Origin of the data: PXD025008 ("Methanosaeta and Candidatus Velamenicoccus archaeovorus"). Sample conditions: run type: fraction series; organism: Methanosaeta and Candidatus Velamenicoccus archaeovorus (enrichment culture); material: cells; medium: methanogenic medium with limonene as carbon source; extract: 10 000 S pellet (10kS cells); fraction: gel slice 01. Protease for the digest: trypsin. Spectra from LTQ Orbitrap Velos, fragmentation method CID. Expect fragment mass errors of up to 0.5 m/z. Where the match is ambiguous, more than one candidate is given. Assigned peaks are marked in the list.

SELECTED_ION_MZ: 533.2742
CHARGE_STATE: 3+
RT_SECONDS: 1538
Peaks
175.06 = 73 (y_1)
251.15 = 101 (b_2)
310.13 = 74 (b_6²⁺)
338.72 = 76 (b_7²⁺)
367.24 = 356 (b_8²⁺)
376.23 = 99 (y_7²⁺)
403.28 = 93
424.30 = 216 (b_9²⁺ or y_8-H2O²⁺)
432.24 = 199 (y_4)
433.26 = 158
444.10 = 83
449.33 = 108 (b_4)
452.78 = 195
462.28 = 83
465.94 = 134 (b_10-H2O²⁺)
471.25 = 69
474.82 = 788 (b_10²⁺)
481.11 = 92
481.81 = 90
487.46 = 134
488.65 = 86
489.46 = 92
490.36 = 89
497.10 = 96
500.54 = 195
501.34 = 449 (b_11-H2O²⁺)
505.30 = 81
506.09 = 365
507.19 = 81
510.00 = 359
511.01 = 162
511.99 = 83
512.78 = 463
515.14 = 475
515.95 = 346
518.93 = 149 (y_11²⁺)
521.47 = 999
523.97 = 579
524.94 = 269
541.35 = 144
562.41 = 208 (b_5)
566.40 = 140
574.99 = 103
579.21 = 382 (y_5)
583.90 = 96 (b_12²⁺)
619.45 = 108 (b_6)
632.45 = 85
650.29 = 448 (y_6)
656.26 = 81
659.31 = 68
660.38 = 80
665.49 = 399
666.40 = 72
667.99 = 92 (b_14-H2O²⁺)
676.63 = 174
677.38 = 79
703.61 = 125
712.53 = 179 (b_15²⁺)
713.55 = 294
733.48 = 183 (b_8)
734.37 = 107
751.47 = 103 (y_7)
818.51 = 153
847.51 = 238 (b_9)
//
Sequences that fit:
#1 HIVVIGGGNTAM(+15.99)DAAR | confident
Modifications: oxidation on M12
Chemical formula: C66H112N22O22S
Mass error: -2.2 ppm
Explained intensity: 38%
Observed mass: 1596.801 Da